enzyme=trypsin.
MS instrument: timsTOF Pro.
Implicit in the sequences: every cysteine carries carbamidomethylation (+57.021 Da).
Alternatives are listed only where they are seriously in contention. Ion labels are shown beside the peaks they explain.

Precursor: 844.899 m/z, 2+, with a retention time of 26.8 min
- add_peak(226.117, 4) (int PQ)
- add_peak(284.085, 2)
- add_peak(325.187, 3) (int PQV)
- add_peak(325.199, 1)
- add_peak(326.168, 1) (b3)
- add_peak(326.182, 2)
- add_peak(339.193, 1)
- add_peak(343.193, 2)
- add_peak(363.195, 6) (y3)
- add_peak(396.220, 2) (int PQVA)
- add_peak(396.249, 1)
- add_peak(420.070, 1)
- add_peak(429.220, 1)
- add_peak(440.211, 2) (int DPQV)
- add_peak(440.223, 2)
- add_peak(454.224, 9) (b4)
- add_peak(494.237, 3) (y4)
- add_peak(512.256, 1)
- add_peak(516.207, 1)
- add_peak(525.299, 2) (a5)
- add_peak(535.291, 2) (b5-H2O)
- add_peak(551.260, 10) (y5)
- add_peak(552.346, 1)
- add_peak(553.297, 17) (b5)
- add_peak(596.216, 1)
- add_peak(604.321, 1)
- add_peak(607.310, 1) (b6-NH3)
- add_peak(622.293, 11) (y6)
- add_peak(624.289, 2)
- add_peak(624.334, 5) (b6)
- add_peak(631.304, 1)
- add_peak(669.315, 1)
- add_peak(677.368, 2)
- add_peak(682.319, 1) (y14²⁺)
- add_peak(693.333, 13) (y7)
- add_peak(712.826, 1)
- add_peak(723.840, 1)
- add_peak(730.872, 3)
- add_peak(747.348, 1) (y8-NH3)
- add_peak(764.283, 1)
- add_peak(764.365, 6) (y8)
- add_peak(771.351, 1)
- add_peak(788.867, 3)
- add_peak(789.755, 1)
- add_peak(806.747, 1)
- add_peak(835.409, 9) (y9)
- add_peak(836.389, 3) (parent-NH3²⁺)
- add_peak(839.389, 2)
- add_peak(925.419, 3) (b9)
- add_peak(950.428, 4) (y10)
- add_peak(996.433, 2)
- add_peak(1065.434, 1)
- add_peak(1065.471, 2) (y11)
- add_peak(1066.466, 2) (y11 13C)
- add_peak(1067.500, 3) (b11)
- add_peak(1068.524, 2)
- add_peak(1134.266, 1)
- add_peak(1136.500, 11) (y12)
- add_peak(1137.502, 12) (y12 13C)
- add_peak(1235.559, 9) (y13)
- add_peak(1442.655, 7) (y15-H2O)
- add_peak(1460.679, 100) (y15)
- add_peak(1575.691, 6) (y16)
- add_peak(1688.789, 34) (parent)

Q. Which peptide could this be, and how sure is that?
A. {"LDPQVADDAAAAGMTSR": "99%"}

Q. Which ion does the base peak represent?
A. m/z 1460.679 = y15; the last 15 residues (PQVADDAAAAGMTSR), charge 1+.

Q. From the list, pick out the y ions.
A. y3, y4, y5, y6, y7, y8, y9, y10, y11, y12, y13, y14, y15 and y16.